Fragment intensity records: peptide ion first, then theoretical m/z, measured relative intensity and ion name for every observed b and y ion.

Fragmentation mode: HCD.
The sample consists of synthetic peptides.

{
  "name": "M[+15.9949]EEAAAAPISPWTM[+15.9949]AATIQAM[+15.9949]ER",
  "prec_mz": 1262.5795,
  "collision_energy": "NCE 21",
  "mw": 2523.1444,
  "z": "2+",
  "peakList": {"477.165": [8, "b4+"], "548.202": [9, "b5+"], "619.239": [33, "b6+"], "650.293": [26, "y5+"], "690.276": [100, "b7+"], "900.413": [26, "b9+"], "917.945": [24, "y16++"], "953.464": [8, "y17++"], "987.445": [13, "b10+"], "1254.582": [11, "y11+"], "1537.714": [33, "y13+"], "1624.746": [28, "y14+"], "1834.883": [96, "y16+"]}
}

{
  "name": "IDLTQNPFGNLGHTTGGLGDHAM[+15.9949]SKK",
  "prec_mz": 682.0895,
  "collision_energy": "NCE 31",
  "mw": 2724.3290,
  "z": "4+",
  "peakList": {"147.113": [16, "y1+"], "229.118": [69, "b2+"], "275.208": [3, "y2+"], "342.202": [21, "b3+"], "359.189": [12, "y6++"], "362.240": [2, "y3+"], "440.219": [9, "y13+++"], "443.250": [14, "b4+"], "445.213": [5, "y8++"], "504.912": [4, "y15+++"], "509.275": [4, "y4+"], "530.266": [3, "y10++"], "542.607": [3, "y16+++"], "558.777": [5, "y11++"], "571.309": [5, "b5+"], "580.312": [10, "y5+"], "599.628": [7, "y18+++"], "609.301": [9, "y12++"], "648.651": [12, "y19+++"], "681.002": [100, "y20+++"], "685.352": [8, "b6+"], "717.371": [10, "y6+"], "719.016": [28, "y21+++"], "728.354": [6, "y14++"], "756.865": [20, "y15++"], "761.703": [4, "y22+++"], "795.385": [7, "y23+++"], "813.407": [9, "y16++"], "833.080": [5, "y24+++"], "860.415": [4, "b25+++"], "870.428": [7, "y17++"], "871.422": [6, "y25+++"], "889.420": [6, "y8+"], "898.939": [26, "y18++"], "972.473": [14, "y19++"], "1021.000": [42, "y20++"], "1078.021": [12, "y21++"], "1116.547": [4, "y11+"]}
}

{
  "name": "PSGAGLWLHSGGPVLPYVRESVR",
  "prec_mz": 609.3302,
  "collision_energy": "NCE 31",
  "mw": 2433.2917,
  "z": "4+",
  "peakList": {"175.119": [6, "y1+"], "185.092": [17, "b2+"], "242.114": [5, "b3+"], "313.151": [6, "b4+"], "361.219": [2, "y3+"], "370.172": [1, "b5+"], "438.922": [1, "y11+++"], "460.243": [11, "b9++"], "483.256": [6, "b6+"], "490.262": [1, "y4+"], "503.277": [6, "y8++"], "503.759": [9, "b10++"], "532.270": [1, "b11++"], "551.634": [25, "y15+++"], "559.819": [1, "y9++"], "560.780": [3, "b12++"], "589.328": [6, "y16+++"], "651.355": [10, "y17+++"], "657.880": [8, "y11++"], "658.841": [2, "b14++"], "669.336": [6, "b7+"], "686.391": [10, "y12++"], "689.050": [4, "y18+++"], "708.057": [18, "y19+++"], "714.902": [36, "y13++"], "731.736": [8, "y20+++"], "750.743": [59, "y21+++"], "758.418": [76, "y14++"], "763.909": [2, "b16++"], "779.754": [100, "y22+++"], "782.420": [9, "b8+"], "826.947": [52, "y15++"], "883.489": [17, "y16++"], "976.529": [9, "y17++"], "1005.548": [1, "y8+"]}
}

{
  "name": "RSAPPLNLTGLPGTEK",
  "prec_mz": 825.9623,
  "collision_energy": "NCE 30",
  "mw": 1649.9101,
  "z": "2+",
  "peakList": {"147.113": [11, "y1+"], "244.140": [1, "b2+"], "276.155": [7, "y2+"], "315.178": [10, "b3+"], "377.203": [6, "y3+"], "425.251": [1, "b8++"], "434.225": [1, "y4+"], "475.775": [1, "b9++"], "504.285": [1, "b10++"], "531.277": [100, "y5+"], "560.827": [2, "b11++"], "622.367": [4, "b6+"], "644.361": [4, "y6+"], "668.877": [1, "y13++"], "701.383": [8, "y7+"], "736.410": [6, "b7+"], "752.910": [2, "b15++"], "802.430": [7, "y8+"], "849.494": [6, "b8+"], "915.515": [3, "y9+"], "950.542": [7, "b9+"], "1007.563": [14, "b10+"], "1029.557": [2, "y10+"], "1120.647": [81, "b11+"], "1274.722": [3, "b13+"], "1336.747": [4, "y13+"], "1375.769": [4, "b14+"], "1504.812": [5, "b15+"]}
}

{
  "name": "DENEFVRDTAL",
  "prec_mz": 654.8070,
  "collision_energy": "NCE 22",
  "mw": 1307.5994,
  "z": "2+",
  "peakList": {"132.102": [36, "y1+"], "203.139": [56, "y2+"], "245.077": [47, "b2+"], "304.187": [5, "y3+"], "359.120": [25, "b3+"], "419.214": [5, "y4+"], "488.162": [51, "b4+"], "503.217": [5, "b8++"], "532.772": [25, "y9++"], "553.741": [69, "b9++"], "575.315": [90, "y5+"], "589.260": [69, "b10++"], "635.231": [30, "b5+"], "674.383": [66, "y6+"], "734.299": [25, "b6+"], "821.452": [100, "y7+"], "890.400": [20, "b7+"], "950.494": [33, "y8+"], "1005.427": [10, "b8+"], "1064.537": [50, "y9+"], "1106.475": [67, "b9+"], "1177.512": [60, "b10+"]}
}

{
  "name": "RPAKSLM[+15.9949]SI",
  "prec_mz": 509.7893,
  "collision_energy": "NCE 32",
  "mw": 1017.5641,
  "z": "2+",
  "peakList": {"132.102": [30, "y1+"], "219.134": [100, "y2+"], "254.161": [11, "b2+"], "270.666": [3, "b5++"], "325.198": [18, "b3+"], "327.208": [11, "b6++"], "366.169": [35, "y3+"], "383.212": [2, "y7++"], "400.726": [45, "b7++"], "431.739": [4, "y8++"], "444.242": [65, "b8++"], "479.253": [3, "y4+"], "540.325": [41, "b5+"], "566.285": [2, "y5+"], "653.409": [91, "b6+"], "694.380": [5, "y6+"], "765.417": [2, "y7+"], "800.445": [49, "b7+"], "862.470": [15, "y8+"], "887.477": [8, "b8+"]}
}

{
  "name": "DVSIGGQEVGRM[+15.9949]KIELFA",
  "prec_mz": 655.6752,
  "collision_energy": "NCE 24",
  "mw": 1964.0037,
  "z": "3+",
  "peakList": {"215.103": [26, "b2+"], "237.123": [3, "y2+"], "302.135": [14, "b3+"], "472.240": [3, "b5+"], "479.250": [2, "y4+"], "747.393": [11, "y13++"], "775.903": [86, "y14++"], "832.445": [26, "y15++"], "875.961": [100, "y16++"], "925.496": [3, "y17++"], "938.485": [6, "b17++"]}
}

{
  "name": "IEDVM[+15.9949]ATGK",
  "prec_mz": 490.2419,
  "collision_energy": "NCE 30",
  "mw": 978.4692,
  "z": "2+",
  "peakList": {"147.113": [5, "y1+"], "204.134": [10, "y2+"], "243.134": [41, "b2+"], "305.182": [13, "y3+"], "358.161": [13, "b3+"], "369.179": [1, "y7++"], "376.219": [13, "y4+"], "457.229": [1, "b4+"], "523.254": [18, "y5+"], "622.323": [20, "y6+"], "737.350": [100, "y7+"], "866.392": [69, "y8+"]}
}